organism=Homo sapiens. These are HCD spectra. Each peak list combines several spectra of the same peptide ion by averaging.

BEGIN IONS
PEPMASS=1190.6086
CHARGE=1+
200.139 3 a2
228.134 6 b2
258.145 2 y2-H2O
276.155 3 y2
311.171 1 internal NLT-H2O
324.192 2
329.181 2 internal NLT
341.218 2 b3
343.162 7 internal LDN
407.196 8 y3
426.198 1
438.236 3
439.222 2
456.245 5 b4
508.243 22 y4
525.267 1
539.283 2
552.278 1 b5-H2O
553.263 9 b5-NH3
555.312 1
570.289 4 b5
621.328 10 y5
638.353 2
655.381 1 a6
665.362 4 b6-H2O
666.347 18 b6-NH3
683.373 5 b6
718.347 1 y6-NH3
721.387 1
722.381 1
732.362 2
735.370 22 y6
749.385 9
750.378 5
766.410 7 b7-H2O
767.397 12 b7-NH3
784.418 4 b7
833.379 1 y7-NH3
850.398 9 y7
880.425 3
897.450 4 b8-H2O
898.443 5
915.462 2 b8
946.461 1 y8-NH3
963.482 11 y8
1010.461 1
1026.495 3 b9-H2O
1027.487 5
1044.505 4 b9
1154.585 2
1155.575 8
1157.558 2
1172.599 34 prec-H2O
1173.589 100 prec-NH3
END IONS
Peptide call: QVLDNLTMEK
Match confidence: almost certain
Mods: none | Formula: C50H87N13O18S | Calculated monoisotopic mass: 1189.6013 Da | Explained intensity: 85% | Protein match: Keratin, type I cytoskeletal 9 (KRT9, P35527) | Position in protein: 262-271 | Taxon: Homo sapiens | Stretches of unproven order: Q1-V2